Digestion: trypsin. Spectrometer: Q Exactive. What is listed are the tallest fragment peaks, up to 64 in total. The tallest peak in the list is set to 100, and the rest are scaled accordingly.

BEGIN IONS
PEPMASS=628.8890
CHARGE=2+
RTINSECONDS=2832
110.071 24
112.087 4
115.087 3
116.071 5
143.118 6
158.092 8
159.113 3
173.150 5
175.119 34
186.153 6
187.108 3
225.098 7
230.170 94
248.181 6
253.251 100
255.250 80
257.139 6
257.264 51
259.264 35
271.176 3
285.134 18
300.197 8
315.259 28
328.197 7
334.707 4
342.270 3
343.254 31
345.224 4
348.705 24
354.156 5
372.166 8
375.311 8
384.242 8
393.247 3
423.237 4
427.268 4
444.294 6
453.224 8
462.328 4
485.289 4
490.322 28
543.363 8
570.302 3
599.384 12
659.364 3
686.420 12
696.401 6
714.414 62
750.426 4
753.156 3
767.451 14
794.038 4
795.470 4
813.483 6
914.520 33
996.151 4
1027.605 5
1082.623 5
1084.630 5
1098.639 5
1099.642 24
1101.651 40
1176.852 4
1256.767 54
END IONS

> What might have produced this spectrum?
[TMT6plex]-IFHSVVGLR, probability 0.99

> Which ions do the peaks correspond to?
immonium H 110.071, immonium R-17 112.087, y1-17 158.092, y1 175.119, tag ion 230.170, y2-17 271.176, a1 315.259, y3-17 328.197, b1 343.254, y3 345.224, b4-18(2+) 348.705, internal-FHS-18 354.156, internal-FHS 372.166, internal-HSVV 423.237, y4-17 427.268, y4 444.294, a2 462.328, b7(2+) 485.289, b2 490.322, y5 543.363, a3 599.384, a4 686.420, b4-18 696.401, b4 714.414, y7-17 750.426, y7 767.451, b5-18 795.470, b5 813.483, y8 914.520, parent 1256.767

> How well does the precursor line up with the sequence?
+2.4 ppm, based on a calculated m/z of 628.8875.